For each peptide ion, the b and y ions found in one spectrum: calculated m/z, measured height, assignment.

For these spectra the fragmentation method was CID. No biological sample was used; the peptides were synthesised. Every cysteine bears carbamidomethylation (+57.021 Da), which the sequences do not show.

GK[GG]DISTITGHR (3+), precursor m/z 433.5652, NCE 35
156.593   20 "y2++" / 175.119   40 "y1" / 185.103   20 "y3++" / 235.627   140 "y4++" / 292.169   90 "y5++" /
300.167   50 "b2" / 308.158   10 "b5++" / 312.178   50 "y2" / 342.693   70 "y6++" / 358.682   20 "b6++" /
369.199   340 "y3" / 386.209   140 "y7++" / 415.194   999 "b3" / 442.751   30 "y8++" / 465.748   90 "b8++" /
470.247   759 "y4" / 494.259   50 "b9++" / 500.265   220 "y9++" / 528.278   50 "b4" / 562.788   20 "b10++" /
583.331   100 "y5" / 615.310   40 "b5" / 621.333   20 "y10++" / 684.379   30 "y6" / 716.357   170 "b6" /
771.411   30 "y7" / 829.441   50 "b7"

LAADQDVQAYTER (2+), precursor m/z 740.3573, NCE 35
256.166   44 "b3" / 304.162   73 "y2" / 371.193   59 "b4" / 384.188   44 "y6++" / 405.209   485 "y3" /
491.235   15 "y8++" / 499.251   88 "b5" / 555.265   118 "y9++" / 568.273   543 "y4" / 612.778   118 "y10++" /
614.278   264 "b6" / 639.310   808 "y5" / 648.297   382 "y11++" / 683.815   220 "y12++" / 713.346   323 "b7" /
767.368   999 "y6" / 841.405   220 "b8" / 866.437   294 "y7" / 912.442   162 "b9" / 981.464   470 "y8" /
1075.505   397 "b10" / 1109.522   235 "y9" / 1176.553   59 "b11" / 1224.549   191 "y10" / 1295.586   103 "y11" /
1305.596   29 "b12"

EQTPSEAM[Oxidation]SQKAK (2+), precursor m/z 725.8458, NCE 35
218.150   12 "y2" / 346.245   25 "y3" / 359.156   25 "b3" / 456.209   25 "b4" / 474.303   25 "y4" /
543.241   25 "b5" / 546.771   617 "y10++" / 561.336   37 "y5" / 597.295   210 "y11++" / 617.274   99 "b11++" /
652.793   173 "b12++" / 661.324   74 "y12++" / 672.284   37 "b6" / 708.371   999 "y6" / 743.321   62 "b7" /
779.408   86 "y7" / 908.451   25 "y8" / 977.388   49 "b9" / 995.483   25 "y9" / 1092.535   284 "y10" /
1193.583   86 "y11" / 1304.579   74 "b12" / 1321.642   25 "y12"

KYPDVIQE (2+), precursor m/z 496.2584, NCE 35
148.060   150 "y1" / 276.119   430 "y2" / 292.166   240 "b2" / 358.703   260 "b6++" / 389.218   340 "b3" /
422.732   549 "b7++" / 488.271   320 "y4" / 504.245   30 "b4" / 603.314   639 "b5" / 700.351   360 "y6" /
716.398   999 "b6" / 844.456   929 "b7"

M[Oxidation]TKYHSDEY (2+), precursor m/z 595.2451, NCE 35
182.081   34 "y1" / 249.090   45 "b2" / 311.124   56 "y2" / 339.157   11 "b5++" / 377.185   22 "b3" /
382.673   22 "b6++" / 426.151   11 "y3" / 440.187   281 "b7++" / 471.204   22 "y7++" / 504.708   999 "b8++" /
513.183   67 "y4" / 521.727   22 "y8++" / 540.249   112 "b4" / 650.242   90 "y5" / 677.308   247 "b5" /
764.340   90 "b6" / 813.305   123 "y6" / 879.367   202 "b7" / 941.400   79 "y7" / 1008.409   34 "b8" /
1042.448   22 "y8"

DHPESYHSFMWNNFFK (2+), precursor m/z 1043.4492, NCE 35
441.250   20 "y3" / 479.188   30 "b4" / 555.293   20 "y4" / 566.221   20 "b5" / 669.336   40 "y5" /
729.284   30 "b6" / 804.359   30 "y12++" / 823.328   40 "b13++" / 855.415   80 "y6" / 866.343   60 "b7" /
868.880   20 "y13++" / 896.862   70 "b14++" / 917.406   999 "y14++" / 953.375   40 "b8" / 970.396   120 "b15++" /
986.455   839 "y7" / 1100.443   40 "b9" / 1133.524   80 "y8" / 1220.556   150 "y9" / 1231.484   70 "b10" /
1357.615   170 "y10" / 1417.563   50 "b11" / 1520.678   60 "y11" / 1531.606   30 "b12" / 1607.710   90 "y12" /
1645.649   20 "b13" / 1736.753   40 "y13" / 1792.717   20 "b14" / 1833.805   140 "y14"